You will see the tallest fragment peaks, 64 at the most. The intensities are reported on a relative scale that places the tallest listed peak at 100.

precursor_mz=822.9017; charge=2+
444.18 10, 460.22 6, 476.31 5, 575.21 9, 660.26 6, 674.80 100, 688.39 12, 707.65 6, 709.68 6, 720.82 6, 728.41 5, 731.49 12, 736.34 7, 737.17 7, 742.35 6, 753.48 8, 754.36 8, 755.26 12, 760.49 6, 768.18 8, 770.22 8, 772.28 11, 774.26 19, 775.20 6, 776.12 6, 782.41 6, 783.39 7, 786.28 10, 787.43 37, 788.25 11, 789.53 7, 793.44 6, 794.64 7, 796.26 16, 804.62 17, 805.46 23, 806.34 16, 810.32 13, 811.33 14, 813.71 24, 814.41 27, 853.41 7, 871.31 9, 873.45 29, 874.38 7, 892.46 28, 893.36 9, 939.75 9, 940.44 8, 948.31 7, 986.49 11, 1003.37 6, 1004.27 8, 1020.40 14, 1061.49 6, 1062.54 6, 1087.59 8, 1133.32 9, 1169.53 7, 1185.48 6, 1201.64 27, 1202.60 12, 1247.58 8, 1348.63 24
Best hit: GPNENLQGFLDAVDR
Estimated confidence: 0.99
Modified residues: none
Calculated monoisotopic mass: 1643.7903 Da
Intensity explained: 22%
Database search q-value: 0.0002
Measured neutral mass: 1643.789 Da
Residues whose order the peaks leave open: P2-E4, N5-L6, A12-R15
Peak identities: {"y4": 460.22, "y5": 575.21, "y6": 688.39, "y8": 892.46, "y9": 1020.40, "y11": 1247.58, "y14++": 794.64, "b7": 753.48, "b8": 810.32, "b11": 1185.48, "y9-NH3": 1003.37, "b7-NH3": 736.34, "b8-NH3": 793.44, "b9-NH3": 940.44, "a8": 782.41, "precursor-H2O++": 813.71, "y8 iso1": 893.36}

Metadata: Protein digestion was performed with trypsin. Fragmentation | CID. Low-resolution MS/MS; allow 0.5 m/z on fragment masses.